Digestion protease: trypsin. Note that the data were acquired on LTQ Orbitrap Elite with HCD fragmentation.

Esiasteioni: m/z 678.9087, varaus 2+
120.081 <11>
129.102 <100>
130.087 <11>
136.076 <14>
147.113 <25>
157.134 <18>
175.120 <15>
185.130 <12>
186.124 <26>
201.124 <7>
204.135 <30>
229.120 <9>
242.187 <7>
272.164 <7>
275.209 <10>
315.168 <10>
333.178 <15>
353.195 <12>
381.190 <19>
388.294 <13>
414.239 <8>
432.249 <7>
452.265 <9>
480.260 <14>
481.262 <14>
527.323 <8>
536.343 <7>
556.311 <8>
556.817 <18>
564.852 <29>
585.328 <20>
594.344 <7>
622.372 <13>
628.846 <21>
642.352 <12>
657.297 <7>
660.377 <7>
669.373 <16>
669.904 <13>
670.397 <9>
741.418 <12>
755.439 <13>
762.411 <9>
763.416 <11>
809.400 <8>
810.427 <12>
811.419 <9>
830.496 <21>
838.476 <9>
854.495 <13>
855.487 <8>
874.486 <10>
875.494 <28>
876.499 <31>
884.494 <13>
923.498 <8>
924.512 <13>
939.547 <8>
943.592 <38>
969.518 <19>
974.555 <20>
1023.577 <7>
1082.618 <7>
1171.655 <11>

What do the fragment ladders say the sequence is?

The uncharged mass of the precursor at m/z 678.9087 (2+) is 1355.803 Da.

Stepping through the y ions from the C-terminus, beginning from water plus a proton (19.018):
y1 147.113: +128.095 = K
y2 275.209: +128.096 = K
y3 388.294: +113.085 = L/I
y 830.496: +442.202 = residues not identified by this step
y 943.592: +113.096 = L/I
Taking the last y ion from MH+ leaves 413.22 = residues not identified by this step

With a proton (1.007) as the starting point, the b ladder from the N-terminus reads:
b2 229.120: +228.113 = possibly D + L/I, or E + V, or M + P
b4 414.239: +185.119 = possibly G + K
b5 527.323: +113.084 = L/I
b6 642.352: +115.029 = D
b7 741.418: +99.066 = V
b8 854.495: +113.077 = L/I
b9 969.518: +115.023 = D
b10 1082.618: +113.100 = L/I
Difference between MH+ less water and the last b ion: 256.18 = a gap consistent with K + K

These steps get as far as <228.113><185.119>LDVLDLKK, leaving the gaps open. Leu and Ile weigh the same, so both are written L.

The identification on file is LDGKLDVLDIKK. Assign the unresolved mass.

LD accounts for the 228.113 gap (calc. 228.111).
GK accounts for the 185.119 gap (calc. 185.116).
Total: 1355.802 Da calculated, 1355.803 Da from the precursor.

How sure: very high, 99%
What each peak is:
| m/z | ion |
|---|---|
| 129.102 | y1-H2O |
| 130.087 | y1-NH3 |
| 147.113 | y1 |
| 201.124 | a2 |
| 229.120 | b2 |
| 275.209 | y2 |
| 388.294 | y3 |
| 414.239 | b4 |
| 527.323 | b5 |
| 536.343 | y9(2+) |
| 564.852 | y10(2+) |
| 622.372 | y11(2+) |
| 642.352 | b6 |
| 669.904 | parent-H2O(2+) |
| 670.397 | parent-NH3(2+) |
| 741.418 | b7 |
| 830.496 | y7 |
| 854.495 | b8 |
| 943.592 | y8 |
| 969.518 | b9 |
| 1082.618 | b10 |